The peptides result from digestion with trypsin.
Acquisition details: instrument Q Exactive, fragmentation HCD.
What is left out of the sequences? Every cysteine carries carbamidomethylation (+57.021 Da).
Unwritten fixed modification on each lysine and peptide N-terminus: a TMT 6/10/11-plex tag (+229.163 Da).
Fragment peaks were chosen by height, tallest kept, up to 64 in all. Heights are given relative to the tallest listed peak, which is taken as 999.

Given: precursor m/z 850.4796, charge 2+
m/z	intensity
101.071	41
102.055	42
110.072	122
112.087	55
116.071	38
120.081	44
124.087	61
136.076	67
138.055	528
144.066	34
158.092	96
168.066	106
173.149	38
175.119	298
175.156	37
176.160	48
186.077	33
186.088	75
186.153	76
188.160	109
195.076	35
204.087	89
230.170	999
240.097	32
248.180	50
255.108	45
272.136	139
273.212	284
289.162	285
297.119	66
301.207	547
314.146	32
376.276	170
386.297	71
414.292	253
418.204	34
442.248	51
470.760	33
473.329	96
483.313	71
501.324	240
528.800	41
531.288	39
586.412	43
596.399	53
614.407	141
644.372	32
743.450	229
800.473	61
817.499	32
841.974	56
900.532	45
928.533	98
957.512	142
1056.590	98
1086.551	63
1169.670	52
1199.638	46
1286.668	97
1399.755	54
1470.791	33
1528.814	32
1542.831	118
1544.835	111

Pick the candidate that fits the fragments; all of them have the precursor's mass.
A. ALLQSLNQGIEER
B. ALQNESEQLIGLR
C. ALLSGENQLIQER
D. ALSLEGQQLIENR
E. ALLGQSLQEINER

Which one? D, ALSLEGQQLIENR. The counts of b and y ions that match are 5 for A, 5 for B, 8 for C, 19 for D and 8 for E.

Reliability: secure, 99%
Fragment assignments: 101.071 (immonium Q), 102.055 (immonium E), 112.087 (immonium R-NH3), 158.092 (y(1)-NH3), 175.119 (y(1)), 186.088 (internal-GQ), 230.170 (tag ion), 272.136 (y(2)-NH3), 273.212 (a(1)), 289.162 (y(2)), 301.207 (b(1)), 314.146 (internal-GQQ), 386.297 (a(2)), 414.292 (b(2)), 418.204 (y(3)), 473.329 (a(3)), 483.313 (b(3)-H2O), 501.324 (b(3)), 531.288 (y(4)), 586.412 (a(4)), 596.399 (b(4)-H2O), 614.407 (b(4)), 644.372 (y(5)), 743.450 (b(5)), 800.473 (b(6)), 841.974 (parent-NH3 2+), 900.532 (a(7)), 928.533 (b(7)), 957.512 (y(8)), 1056.590 (b(8)), 1086.551 (y(9)), 1169.670 (b(9)), 1199.638 (y(10)), 1286.668 (y(11)), 1399.755 (y(12))